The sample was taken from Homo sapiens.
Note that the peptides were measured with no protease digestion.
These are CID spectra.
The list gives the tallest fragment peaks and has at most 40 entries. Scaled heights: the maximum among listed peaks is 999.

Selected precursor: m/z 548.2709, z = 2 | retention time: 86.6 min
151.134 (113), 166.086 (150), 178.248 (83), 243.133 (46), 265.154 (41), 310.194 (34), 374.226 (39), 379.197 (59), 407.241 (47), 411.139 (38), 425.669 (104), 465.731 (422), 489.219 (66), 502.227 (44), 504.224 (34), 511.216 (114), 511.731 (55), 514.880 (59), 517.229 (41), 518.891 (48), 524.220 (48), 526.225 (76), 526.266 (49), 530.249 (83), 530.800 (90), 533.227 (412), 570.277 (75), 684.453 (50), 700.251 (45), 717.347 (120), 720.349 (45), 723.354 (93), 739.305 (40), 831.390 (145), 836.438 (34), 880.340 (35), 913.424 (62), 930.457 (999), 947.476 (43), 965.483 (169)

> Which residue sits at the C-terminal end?
F = phenylalanine.

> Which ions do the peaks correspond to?
y1 (166.086), y2 (265.154), y3 (379.197), y4 (526.266), b5 (570.277), b6 (717.347), b7 (831.390), b8 (930.457), b8-NH3 (913.424)

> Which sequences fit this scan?
TPEELFNVF
Estimated confidence: 0.99

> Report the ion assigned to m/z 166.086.
m/z 166.086: y1, the last residue (F), charge 1+.

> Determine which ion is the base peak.
m/z: 930.457 | Ion: b8 | Description: the first 8 residues (TPEELFNV), charge 1+

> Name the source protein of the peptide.
DnaJ homolog subfamily C member 18 (DNAJC18, Q9H819), residues 171 to 179.

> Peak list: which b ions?
b5, b6, b7 and b8.